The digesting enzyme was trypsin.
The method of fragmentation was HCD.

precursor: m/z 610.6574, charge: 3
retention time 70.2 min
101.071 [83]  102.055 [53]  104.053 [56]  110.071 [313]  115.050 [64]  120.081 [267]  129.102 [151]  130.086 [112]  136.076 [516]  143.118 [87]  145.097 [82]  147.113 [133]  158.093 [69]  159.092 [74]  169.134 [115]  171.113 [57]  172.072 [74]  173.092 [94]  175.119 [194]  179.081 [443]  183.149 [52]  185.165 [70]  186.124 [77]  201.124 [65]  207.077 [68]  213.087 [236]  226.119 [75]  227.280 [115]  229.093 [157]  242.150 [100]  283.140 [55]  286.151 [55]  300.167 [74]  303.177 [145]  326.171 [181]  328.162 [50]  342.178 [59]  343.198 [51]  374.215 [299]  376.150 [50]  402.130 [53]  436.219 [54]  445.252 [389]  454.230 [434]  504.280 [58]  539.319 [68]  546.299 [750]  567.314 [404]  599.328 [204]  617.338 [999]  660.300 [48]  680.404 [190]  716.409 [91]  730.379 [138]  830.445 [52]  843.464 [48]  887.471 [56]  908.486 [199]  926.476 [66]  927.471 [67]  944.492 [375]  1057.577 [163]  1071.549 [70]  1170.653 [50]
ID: [Carbamyl]-YPDLQIIGGNVATAAGAR
Assignment confidence: moderate, 80%
Explained peaks: [(175.12, "y1"), (303.18, "y3"), (374.22, "y4"), (445.25, "y5"), (546.30, "y6"), (617.34, "y7"), (716.41, "y8"), (830.45, "y9"), (887.47, "y10"), (944.49, "y11"), (1057.58, "y12"), (1170.65, "y13"), (207.08, "b1"), (660.30, "b5"), (158.09, "y1-NH3"), (286.15, "y3-NH3"), (599.33, "y7-H2O"), (300.17, "y7-H2O²⁺"), (927.47, "y11-NH3"), (179.08, "a1"), (115.05, "internal GG"), (143.12, "internal IG-CO"), (145.10, "internal AT-CO"), (171.11, "internal IG"), (172.07, "internal GN"), (173.09, "internal AT"), (213.09, "internal PD"), (229.09, "internal GGN"), (242.15, "internal LQ"), (326.17, "internal PDL"), (328.16, "internal GGNV"), (342.18, "internal IGGN"), (343.20, "internal VATA"), (454.23, "internal PDLQ"), (567.31, "internal PDLQI"), (101.07, "Imm-Q"), (136.08, "Imm-Y")]